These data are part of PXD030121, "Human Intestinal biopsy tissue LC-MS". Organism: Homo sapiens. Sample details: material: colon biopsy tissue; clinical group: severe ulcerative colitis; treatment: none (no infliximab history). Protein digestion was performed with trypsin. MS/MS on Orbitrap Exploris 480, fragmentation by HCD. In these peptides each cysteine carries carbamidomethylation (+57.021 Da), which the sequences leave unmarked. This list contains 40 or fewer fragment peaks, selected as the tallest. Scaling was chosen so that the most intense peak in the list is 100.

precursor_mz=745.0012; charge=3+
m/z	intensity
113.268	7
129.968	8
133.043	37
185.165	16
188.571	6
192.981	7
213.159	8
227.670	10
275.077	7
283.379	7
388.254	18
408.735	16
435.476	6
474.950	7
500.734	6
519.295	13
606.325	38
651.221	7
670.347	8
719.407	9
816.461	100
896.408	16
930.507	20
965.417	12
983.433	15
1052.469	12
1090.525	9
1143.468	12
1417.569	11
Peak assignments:
* 388.254 = y4
* 519.295 = y5
* 606.325 = y6
* 719.407 = y7
* 816.461 = y8
* 408.735 = y8(2+)
* 930.507 = y9
* 1090.525 = y10
* 213.159 = b2
* 896.408 = b8
* 983.433 = b9
* 1143.468 = b10
* 965.417 = b9-H2O
* 185.165 = a2
* 275.077 = int(CN)
* 133.043 = immonium C(cam)
Likeliest peptide: VIWHGMGDSCCNPLSMGAIK
Confidence: 99%
PTMs: only the fixed ones
Elemental formula: C94H149N27O28S4
Theoretical neutral mass: 2231.9948 Da
Intensity explained: 77%
Cleavages seen: 10 of 19
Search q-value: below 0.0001
Protein: Palmitoyl-protein thioesterase 1 (PPT1, P50897)
Location: 36-55
Organism: Homo sapiens